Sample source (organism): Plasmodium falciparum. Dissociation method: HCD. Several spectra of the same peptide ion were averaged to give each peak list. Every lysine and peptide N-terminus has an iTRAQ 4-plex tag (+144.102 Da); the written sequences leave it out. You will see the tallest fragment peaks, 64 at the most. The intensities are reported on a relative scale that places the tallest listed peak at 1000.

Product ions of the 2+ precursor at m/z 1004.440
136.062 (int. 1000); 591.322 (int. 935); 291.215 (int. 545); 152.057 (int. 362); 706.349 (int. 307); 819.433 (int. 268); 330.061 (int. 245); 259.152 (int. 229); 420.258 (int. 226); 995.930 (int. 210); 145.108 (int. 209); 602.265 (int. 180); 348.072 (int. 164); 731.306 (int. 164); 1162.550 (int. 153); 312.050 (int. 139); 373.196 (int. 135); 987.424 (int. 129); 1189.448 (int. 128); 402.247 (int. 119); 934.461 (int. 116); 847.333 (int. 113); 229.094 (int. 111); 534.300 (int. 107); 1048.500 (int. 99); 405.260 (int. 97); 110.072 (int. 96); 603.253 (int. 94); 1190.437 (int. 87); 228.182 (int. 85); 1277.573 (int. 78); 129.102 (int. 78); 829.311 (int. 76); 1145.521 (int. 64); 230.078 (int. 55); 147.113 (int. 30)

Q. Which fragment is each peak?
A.
291.215: y1 +K
420.258: y2 +E
534.300: y3 +N
591.322: y4 +G
706.349: y5 +D
819.433: y6 +I
934.461: y7 +D
1048.500: y8 +N
1162.550: y9 +N
1277.573: y10 +D
259.152: b1 +N
373.196: b2 +N
602.265: b4 +DN
731.306: b5 +E
1189.448: b9
402.247: y2-18
1145.521: y9-17
829.311: b6-17
995.930: precursor-17^2+
229.094: int(NN)
230.078: int(ND)
145.108: intact tag
1190.437: b9 isotope

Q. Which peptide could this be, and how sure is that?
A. NNDNEDNNDIDGNEK
Probability: 0.99
Close rivals: none close

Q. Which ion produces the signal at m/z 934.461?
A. What appears at m/z 934.461 is y7, namely the last 7 residues (DIDGNEK), charge 1+.

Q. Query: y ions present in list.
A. y1, y2, y3, y4, y5, y6, y7, y8, y9 and y10.

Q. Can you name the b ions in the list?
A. b1, b2, b4, b5 and b9.